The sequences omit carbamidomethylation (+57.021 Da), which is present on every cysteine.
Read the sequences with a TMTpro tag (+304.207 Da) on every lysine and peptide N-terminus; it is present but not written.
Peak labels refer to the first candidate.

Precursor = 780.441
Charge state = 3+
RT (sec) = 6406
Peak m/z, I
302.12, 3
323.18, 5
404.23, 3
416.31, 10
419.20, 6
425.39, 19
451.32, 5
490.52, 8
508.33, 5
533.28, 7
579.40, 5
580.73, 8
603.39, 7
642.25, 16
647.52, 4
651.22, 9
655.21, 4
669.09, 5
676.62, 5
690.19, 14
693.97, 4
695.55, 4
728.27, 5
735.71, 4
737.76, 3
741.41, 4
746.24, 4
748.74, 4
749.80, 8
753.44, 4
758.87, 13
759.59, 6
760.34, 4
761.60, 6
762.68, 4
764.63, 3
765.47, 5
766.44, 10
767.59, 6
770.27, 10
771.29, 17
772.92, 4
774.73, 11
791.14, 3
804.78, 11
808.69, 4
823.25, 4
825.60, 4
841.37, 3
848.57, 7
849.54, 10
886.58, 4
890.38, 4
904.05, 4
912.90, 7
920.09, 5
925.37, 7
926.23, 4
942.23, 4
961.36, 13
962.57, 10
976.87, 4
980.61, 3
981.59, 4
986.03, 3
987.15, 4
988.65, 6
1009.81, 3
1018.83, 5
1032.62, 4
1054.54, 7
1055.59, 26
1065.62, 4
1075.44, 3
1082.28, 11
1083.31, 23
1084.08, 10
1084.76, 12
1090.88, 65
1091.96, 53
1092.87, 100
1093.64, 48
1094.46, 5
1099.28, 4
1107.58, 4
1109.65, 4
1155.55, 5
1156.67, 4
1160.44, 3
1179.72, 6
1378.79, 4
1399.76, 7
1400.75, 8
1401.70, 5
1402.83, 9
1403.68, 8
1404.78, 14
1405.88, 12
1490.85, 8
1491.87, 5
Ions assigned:
- 419.20: b_1
- 425.39: y_4++
- 580.73: b_9++
- 690.19: b_4
- 774.73: prec-H2O+++
- 849.54: y_4
- 925.37: y_14++
- 961.36: b_7
- 1083.31: b_15++
- 1160.44: b_9
Proposed peptide: NALSSALAQNTDLKER, firm
Elemental formula: C87[13C]14H173N25[15N]4O33
Share of listed intensity explained: 13%
Bond coverage: 7 of 15
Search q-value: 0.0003
Observed mass: 2338.301 Da
Residues whose order the peaks leave open: L3-S4, S5-L7, A8-Q9, N10-D12, L13-E15

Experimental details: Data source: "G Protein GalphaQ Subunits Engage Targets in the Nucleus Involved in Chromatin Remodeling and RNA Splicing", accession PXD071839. Sample from Homo sapiens. Sample conditions: strain: HEK293A; material: cells; extract: streptavidin pulldown of biotinylated proteins; multiplexed conditions: Galphaq(Q209L)-TurboID, Galphaq(wild type)-TurboID, TurboID-CaaX control. Digestion enzyme: trypsin. Instrument and fragmentation method: Orbitrap Fusion, CID. Expect fragment mass errors of up to 0.5 m/z.